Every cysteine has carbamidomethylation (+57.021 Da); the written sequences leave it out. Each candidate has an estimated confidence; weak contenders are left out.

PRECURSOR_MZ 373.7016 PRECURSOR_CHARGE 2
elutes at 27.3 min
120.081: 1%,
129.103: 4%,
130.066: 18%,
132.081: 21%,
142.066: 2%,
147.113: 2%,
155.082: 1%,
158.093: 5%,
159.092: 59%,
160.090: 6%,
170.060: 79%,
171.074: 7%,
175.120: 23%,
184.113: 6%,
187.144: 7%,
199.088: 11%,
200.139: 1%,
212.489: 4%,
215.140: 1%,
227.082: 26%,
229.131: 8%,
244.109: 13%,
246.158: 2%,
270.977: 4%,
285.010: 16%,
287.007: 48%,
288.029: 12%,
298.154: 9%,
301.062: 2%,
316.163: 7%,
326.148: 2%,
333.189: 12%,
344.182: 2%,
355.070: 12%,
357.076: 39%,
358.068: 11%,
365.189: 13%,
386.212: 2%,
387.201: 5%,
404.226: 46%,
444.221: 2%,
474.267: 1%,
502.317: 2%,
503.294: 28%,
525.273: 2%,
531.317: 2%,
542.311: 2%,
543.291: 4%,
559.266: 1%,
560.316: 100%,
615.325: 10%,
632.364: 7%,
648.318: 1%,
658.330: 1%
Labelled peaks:
560.316 y6
159.092 imm. W
404.226 y4
503.294 y5
175.120 y1
365.189 precursor-NH3 2+
244.109 b2
333.189 y3
229.131 y2-NH3
316.163 y3-NH3
387.201 y4-NH3
158.093 y1-NH3
543.291 y6-NH3
246.158 y2
386.212 y4-H2O
542.311 y6-H2O
Top hit: WGVASAR
Match probability: 0.99
Modified residues: none; Formula: C33H51N11O9; Monoisotopic mass: 745.3871 Da; Mass error: +2.0 ppm; Explained intensity: 46%; Bond coverage: 6 of 6; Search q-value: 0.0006; Order taken from the database: none

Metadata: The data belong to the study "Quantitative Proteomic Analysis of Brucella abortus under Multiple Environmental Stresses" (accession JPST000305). The sample was taken from Brucella abortus. Conditions of this sample: strain: 104-M; material: cells. Enzyme: trypsin. Spectrometer: Q Exactive.